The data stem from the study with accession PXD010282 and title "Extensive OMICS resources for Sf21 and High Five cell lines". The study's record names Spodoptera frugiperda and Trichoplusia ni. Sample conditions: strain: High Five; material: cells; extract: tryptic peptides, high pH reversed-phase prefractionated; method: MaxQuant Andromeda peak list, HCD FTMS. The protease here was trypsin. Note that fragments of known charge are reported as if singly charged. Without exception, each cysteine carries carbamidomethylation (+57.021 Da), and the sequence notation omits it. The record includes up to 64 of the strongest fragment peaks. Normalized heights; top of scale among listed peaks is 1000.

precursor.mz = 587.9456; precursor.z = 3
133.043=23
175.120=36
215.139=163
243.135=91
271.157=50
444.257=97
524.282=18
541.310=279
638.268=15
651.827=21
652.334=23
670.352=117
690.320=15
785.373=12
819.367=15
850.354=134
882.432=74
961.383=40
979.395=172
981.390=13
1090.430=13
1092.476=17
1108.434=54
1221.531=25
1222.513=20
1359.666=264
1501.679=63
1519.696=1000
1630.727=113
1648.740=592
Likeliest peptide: IECGTRYPDEPPTAR, 0.99
Formula: C74H116N22O26S; Precursor mass error: -0.1 ppm; Matched intensity: 86%; Cleavages seen: 10 of 14; Residues the ladder does not order: T5-Y7, P12-A14
Peak labels: 1519.696 (y13+), 1648.740 (y14+), 541.310 (y5+), 1359.666 (y12+), 215.139 (a2+), 670.352 (y6+), 1630.727 (y14-H2O+), 444.257 (y4+), 243.135 (b2+), 882.432 (y8+), 1501.679 (y13-H2O+), 271.157 (y5++), 175.120 (y1+), 1221.531 (b10+), 133.043 (imm C(cam)), 652.334 (y6-H2O+), 651.827 (y11++), 524.282 (y5-NH3+), 1092.476 (b9+), 785.373 (y7+)